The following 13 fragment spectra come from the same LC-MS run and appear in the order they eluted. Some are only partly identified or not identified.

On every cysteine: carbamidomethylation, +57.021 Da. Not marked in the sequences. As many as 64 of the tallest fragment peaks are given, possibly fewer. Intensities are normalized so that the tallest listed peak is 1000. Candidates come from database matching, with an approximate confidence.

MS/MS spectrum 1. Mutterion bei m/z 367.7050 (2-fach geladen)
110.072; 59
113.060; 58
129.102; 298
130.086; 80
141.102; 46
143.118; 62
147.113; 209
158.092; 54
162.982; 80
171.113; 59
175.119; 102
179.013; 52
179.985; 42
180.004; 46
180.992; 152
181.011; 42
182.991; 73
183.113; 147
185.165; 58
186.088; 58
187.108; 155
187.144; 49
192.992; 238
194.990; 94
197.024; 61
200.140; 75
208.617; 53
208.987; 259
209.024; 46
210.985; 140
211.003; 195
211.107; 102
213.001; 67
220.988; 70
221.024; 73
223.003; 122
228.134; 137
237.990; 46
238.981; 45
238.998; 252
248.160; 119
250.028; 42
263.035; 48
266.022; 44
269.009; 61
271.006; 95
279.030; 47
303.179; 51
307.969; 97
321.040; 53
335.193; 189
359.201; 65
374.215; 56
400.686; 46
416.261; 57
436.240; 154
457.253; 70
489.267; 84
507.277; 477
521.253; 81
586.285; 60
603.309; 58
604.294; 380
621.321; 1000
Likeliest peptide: unknown

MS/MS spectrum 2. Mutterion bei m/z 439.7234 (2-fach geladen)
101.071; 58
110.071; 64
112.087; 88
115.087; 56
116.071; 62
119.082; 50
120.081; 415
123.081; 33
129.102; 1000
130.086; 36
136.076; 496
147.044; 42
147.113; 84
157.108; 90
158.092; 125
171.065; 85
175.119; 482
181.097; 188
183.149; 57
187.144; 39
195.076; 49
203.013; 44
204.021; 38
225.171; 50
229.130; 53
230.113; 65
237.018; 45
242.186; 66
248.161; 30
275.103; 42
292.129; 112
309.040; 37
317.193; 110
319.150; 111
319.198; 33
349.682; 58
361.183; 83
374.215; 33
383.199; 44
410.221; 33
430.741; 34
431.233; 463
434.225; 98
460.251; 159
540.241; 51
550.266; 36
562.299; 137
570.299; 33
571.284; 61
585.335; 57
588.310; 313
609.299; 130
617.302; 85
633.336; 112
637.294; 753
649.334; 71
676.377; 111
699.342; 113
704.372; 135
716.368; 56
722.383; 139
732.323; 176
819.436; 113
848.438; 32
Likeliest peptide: QTVEM[+15.9949]VR (very weak)
Labelled peaks:
101.071,a1
112.087,R-NH3 immonium
157.108,y1-H2O
158.092,y1-NH3
175.119,y1
230.113,b2
550.266,y4
585.335,y5-CH4SO
649.334,y5

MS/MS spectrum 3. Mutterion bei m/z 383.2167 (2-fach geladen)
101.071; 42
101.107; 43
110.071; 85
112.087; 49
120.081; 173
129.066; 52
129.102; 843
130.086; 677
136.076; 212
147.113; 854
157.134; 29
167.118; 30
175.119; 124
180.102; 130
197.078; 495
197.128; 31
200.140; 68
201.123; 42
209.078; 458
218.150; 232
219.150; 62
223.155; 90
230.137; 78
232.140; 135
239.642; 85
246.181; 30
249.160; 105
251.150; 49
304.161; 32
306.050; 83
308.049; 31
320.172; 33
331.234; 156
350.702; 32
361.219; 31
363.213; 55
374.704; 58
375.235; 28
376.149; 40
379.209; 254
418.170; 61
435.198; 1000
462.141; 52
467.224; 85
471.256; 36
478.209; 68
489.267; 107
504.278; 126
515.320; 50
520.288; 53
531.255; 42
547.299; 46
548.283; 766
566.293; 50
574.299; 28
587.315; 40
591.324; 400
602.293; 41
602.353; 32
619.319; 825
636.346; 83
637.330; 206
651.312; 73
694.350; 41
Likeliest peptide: unidentified

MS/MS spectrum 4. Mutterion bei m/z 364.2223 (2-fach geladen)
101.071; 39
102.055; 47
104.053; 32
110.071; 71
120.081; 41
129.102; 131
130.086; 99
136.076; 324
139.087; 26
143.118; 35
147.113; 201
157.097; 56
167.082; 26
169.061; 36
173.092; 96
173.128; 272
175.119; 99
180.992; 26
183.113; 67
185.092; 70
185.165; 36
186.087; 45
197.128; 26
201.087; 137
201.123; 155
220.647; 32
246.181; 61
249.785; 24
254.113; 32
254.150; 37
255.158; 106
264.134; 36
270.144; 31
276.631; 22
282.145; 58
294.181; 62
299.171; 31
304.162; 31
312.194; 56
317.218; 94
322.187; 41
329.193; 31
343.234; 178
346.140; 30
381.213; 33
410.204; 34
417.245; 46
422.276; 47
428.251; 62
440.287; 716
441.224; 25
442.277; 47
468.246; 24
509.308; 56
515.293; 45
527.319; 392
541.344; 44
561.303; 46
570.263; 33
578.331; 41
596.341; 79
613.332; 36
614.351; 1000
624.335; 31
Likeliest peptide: ISSPPVK (very strong)
Mods: none | Calculated monoisotopic mass: 726.4276 Da
Labelled peaks:
129.102,y1-H2O
130.086,y1-NH3
147.113,y1
157.097,internal SP-CO
167.082,internal SP-H2O
173.128,a2
183.113,b2-H2O
185.092,internal SP
197.128,internal PV
201.123,b2
220.647,y4++
246.181,y2
255.158,y5-H2O++
264.134,internal SPP-H2O
270.144,b3-H2O
282.145,internal SPP
294.181,internal PPV
343.234,y3
381.213,internal SPPV
422.276,y4-H2O
440.287,y4
509.308,y5-H2O
527.319,y5
596.341,y6-H2O
614.351,y6

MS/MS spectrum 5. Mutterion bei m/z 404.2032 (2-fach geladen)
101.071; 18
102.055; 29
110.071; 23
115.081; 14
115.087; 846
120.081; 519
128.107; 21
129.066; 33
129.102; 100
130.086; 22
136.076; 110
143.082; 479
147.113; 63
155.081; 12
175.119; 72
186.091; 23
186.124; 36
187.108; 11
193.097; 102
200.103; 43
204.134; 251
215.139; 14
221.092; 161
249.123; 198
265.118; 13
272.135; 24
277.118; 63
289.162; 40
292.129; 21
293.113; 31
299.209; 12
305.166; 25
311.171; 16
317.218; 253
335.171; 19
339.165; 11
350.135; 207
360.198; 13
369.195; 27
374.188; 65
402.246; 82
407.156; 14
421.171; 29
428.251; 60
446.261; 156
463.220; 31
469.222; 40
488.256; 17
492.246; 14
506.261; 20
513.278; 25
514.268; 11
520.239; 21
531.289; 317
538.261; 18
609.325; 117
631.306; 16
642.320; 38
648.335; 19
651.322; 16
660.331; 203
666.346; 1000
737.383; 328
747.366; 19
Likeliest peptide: unassigned

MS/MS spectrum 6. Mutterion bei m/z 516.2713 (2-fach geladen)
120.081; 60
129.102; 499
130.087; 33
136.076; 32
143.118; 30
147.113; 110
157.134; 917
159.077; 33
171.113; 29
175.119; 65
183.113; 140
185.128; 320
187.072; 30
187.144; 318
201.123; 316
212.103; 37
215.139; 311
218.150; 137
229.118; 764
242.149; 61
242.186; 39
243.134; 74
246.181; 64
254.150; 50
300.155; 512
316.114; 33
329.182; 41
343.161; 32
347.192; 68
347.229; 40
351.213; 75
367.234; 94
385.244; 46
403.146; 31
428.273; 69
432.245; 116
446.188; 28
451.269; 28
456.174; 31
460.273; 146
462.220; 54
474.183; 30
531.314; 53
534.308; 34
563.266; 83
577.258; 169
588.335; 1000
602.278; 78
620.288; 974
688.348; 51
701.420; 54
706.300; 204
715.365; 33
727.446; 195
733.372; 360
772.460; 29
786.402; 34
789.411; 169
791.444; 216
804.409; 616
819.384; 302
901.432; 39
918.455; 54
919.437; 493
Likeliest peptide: LEGGNDVSLK (moderate)
Labelled peaks:
129.102,y1-H2O
130.087,y1-NH3
147.113,y1
215.139,a2
242.186,y2-H2O
243.134,b2
300.155,b3
329.182,y6-H2O++
347.229,y3
715.365,y7-NH3
789.411,y8
901.432,y9-NH3
918.455,y9

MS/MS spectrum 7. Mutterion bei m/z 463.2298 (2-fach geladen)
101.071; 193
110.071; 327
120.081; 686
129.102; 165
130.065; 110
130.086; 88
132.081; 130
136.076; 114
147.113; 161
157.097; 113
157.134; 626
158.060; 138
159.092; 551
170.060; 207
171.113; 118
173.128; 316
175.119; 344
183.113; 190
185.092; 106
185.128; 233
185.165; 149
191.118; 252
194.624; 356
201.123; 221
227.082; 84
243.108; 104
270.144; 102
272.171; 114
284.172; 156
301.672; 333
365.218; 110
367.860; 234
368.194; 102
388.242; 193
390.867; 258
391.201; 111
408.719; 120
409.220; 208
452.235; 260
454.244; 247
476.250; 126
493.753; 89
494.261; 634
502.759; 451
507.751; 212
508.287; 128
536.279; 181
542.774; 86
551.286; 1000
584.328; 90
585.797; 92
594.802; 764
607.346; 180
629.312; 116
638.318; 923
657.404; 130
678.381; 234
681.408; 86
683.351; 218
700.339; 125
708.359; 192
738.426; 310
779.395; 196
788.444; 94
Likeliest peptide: GGQFYTPR (weak)
Labelled peaks:
101.071,Q immonium
120.081,F immonium
136.076,Y immonium
175.119,y1
243.108,b3
272.171,y2
536.279,y4
683.351,y5

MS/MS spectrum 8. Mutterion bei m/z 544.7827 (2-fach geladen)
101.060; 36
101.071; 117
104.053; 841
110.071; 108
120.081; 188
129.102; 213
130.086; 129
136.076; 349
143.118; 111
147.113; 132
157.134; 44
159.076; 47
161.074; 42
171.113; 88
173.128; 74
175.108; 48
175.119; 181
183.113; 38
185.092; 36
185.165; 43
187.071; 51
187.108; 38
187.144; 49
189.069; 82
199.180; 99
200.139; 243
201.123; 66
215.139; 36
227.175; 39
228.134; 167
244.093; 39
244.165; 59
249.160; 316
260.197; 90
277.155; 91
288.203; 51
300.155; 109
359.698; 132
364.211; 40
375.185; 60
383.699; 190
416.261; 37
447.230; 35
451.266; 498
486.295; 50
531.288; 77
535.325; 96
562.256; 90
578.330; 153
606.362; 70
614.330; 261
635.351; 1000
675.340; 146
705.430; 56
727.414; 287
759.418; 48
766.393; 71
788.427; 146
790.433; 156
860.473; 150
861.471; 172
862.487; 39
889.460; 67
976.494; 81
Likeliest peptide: none found

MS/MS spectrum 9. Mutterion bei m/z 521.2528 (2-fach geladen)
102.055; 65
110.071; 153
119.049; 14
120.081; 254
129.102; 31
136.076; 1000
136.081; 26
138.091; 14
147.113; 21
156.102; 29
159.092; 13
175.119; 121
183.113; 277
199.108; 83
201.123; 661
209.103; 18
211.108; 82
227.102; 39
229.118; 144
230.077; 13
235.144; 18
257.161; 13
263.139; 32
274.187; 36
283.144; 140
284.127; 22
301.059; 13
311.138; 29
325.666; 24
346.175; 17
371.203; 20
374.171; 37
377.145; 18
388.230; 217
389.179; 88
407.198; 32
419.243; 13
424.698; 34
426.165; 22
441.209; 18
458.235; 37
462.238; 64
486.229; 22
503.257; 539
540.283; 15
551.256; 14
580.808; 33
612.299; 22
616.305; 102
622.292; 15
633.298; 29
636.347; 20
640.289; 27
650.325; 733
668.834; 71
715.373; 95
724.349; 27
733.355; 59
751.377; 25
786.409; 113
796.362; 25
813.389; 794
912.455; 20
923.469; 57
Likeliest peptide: EVYFDNVR (very strong)
Mods: none | Calculated monoisotopic mass: 1040.4927 Da
Labelled peaks:
102.055,a1
120.081,F immonium
136.076,Y immonium
175.119,y1
201.123,a2
211.108,b2-H2O
229.118,b2
230.077,internal DN
235.144,internal VY-CO
257.161,y2-NH3
263.139,internal VY
274.187,y2
283.144,internal YF-CO
311.138,internal YF
325.666,y5++
371.203,y3-NH3
374.171,b3-H2O
377.145,internal FDN
388.230,y3
407.198,y6++
426.165,internal YFD
486.229,y4-NH3
503.257,y4
633.298,y5-NH3
650.325,y5
796.362,y6-NH3
813.389,y6
912.455,y7

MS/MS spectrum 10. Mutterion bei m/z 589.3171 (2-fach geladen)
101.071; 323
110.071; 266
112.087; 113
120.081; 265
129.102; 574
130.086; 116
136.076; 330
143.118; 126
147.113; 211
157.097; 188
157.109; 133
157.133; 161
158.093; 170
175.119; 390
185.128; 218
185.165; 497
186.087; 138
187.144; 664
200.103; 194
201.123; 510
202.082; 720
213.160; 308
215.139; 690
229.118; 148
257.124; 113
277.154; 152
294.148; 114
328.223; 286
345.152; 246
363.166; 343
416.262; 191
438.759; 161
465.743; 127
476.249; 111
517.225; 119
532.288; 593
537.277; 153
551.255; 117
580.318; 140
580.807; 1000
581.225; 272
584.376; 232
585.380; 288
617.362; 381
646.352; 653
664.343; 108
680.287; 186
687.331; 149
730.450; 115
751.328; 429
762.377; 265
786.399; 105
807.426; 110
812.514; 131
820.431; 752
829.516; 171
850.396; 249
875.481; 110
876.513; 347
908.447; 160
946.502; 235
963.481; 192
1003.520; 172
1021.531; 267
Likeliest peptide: RLFDTELAGR (strong)
Mods: none | Calculated monoisotopic mass: 1176.6251 Da
Labelled peaks:
112.087,R-NH3 immonium
120.081,F immonium
157.109,y1-H2O
158.093,y1-NH3
175.119,y1
416.262,y4
532.288,b4
580.318,prec-H2O++
580.807,prec-NH3++
646.352,y6
762.377,b6
908.447,y8
946.502,b8
1003.520,b9
1021.531,y9

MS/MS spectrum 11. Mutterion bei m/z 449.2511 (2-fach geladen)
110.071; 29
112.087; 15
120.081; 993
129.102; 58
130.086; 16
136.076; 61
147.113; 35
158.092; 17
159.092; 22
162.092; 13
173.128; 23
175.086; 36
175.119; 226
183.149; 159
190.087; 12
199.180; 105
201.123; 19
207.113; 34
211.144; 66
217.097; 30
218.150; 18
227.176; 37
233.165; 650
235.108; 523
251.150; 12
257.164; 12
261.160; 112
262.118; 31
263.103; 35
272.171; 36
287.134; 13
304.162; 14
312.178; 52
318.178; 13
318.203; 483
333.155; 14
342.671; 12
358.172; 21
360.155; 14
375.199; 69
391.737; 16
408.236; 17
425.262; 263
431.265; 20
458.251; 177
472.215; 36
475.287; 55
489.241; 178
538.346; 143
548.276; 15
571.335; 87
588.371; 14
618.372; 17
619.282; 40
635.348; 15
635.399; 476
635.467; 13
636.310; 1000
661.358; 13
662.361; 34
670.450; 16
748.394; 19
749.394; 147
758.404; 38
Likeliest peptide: DFPILHR (strong)
Mods: none | Calculated monoisotopic mass: 896.4868 Da | Protein match: cysteine desulfurase (csd, A0A126Y9J0) | Location: 20-26
Labelled peaks:
110.071,H immonium
112.087,R-NH3 immonium
120.081,F immonium
158.092,y1-NH3
175.119,y1
183.149,internal PI-CO
199.180,internal IL-CO
211.144,internal PI
227.176,internal IL
235.108,a2
251.150,internal LH
263.103,b2
312.178,y2
318.203,y5++
360.155,b3
391.737,y6++
408.236,y3-NH3
425.262,y3
538.346,y4
618.372,y5-NH3
635.399,y5

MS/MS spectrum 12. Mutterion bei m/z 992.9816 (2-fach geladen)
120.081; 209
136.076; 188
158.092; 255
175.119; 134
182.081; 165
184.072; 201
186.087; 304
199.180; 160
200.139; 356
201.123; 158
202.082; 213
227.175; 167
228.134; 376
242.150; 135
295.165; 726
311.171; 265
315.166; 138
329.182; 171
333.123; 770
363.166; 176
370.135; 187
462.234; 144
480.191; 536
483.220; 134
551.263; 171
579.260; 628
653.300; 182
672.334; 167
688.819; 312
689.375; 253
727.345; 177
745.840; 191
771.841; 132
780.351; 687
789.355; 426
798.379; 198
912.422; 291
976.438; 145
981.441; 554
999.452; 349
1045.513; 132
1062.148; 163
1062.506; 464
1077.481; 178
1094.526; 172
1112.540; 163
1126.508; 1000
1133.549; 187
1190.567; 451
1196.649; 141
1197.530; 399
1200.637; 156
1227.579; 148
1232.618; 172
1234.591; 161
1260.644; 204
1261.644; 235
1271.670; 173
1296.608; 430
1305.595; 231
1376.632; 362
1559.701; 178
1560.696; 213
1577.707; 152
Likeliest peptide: NITFNVVAPGFVDTDM[+15.9949]TK (moderate)
Labelled peaks:
120.081,F immonium
200.139,a2
228.134,b2
311.171,b3-H2O
329.182,b3
363.166,internal TFN
462.234,internal TFNV
672.334,b6-NH3
1062.506,y10-CH4SO
1126.508,y10
1133.549,y11-CH4SO
1197.530,y11
1232.618,y12-CH4SO
1296.608,y12

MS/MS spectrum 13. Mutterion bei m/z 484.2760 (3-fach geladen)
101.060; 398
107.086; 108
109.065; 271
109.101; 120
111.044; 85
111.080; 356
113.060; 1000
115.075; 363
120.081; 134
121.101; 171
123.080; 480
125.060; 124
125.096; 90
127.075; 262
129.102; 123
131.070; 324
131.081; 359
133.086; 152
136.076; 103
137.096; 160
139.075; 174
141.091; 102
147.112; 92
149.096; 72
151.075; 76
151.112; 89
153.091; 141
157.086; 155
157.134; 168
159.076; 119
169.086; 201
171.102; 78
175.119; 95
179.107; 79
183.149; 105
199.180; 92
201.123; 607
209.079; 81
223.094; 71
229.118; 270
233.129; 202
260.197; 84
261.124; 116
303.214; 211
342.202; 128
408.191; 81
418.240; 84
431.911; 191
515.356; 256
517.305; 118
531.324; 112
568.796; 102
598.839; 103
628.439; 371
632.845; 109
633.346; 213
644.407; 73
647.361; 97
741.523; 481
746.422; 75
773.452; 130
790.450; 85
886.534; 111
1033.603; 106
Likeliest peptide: no reliable match

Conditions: Proteins were digested with trypsin. Peptides were fragmented with HCD and the spectra were recorded on Orbitrap Exploris 480.